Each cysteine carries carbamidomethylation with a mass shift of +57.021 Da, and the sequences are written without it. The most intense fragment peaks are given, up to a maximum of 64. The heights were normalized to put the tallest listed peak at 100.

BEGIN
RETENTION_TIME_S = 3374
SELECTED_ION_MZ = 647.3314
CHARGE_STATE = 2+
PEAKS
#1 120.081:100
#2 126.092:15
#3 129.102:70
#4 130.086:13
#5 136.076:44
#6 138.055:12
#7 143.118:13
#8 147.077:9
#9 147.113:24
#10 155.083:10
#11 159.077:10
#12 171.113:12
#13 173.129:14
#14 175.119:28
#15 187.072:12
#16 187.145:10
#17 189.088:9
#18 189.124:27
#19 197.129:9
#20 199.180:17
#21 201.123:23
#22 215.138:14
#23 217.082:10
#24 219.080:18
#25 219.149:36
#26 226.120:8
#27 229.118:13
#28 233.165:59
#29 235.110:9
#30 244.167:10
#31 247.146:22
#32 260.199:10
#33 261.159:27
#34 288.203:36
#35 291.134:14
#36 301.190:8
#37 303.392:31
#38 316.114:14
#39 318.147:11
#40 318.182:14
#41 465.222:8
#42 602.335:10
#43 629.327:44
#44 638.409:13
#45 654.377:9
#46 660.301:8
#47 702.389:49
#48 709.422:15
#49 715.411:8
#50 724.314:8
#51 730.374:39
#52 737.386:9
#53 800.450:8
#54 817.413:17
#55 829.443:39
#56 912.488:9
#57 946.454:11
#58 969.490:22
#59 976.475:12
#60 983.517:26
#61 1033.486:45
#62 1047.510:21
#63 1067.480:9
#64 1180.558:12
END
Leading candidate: FVAM[Oxidation]VTPEDLR [almost certain]
Chemical formula: C57H92N14O18S
Calculated mass: 1292.6435 Da
Backbone bonds with an ion: 7 of 10
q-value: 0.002
Protein's organism: Stylophora pistillata
Order taken from the database: F1-V2, P7-D9
Fragment assignments: 120.081 is immonium F; 175.119 is y1; 219.149 is a2; 247.146 is b2; 288.203 is y2; 318.147 is int. VAM[Oxidation]; 318.182 is b3; 465.222 is b4; 629.327 is y5; 730.374 is y6; 829.443 is y7; 976.475 is y8; 983.517 is y9-CH4SO; 1047.510 is y9

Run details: Digested with trypsin. Fragmentation by HCD.